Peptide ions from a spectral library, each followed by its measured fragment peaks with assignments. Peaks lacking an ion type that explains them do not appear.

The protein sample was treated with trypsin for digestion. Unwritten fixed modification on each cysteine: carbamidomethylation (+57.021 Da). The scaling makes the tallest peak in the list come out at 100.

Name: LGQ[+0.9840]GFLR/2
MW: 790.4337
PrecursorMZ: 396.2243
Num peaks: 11
120.081 31 Imm-F
143.118 12 a_2
158.092 15 y_1-NH3
171.113 19 b_2
175.119 49 y_1
271.176 14 y_2-NH3
282.145 7 b_3-H2O
288.203 16 y_2
492.292 35 y_4
621.334 31 y_5
678.355 100 y_6
Match probability: 0.99

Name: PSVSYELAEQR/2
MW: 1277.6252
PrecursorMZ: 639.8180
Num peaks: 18
101.071 11 Imm-Q
102.055 9 Imm-E
136.076 69 Imm-Y
157.097 29 a_2
167.081 38 b_2-H2O
175.119 33 y_1
185.092 47 b_2
266.150 19 b_3-H2O
284.160 15 b_3
303.177 21 y_2
353.182 9 b_4-H2O
503.256 20 y_4
616.340 35 y_5
745.381 39 y_6
908.445 32 y_7
995.478 100 y_8
1094.546 52 y_9
1181.578 37 y_10
Match probability: 0.99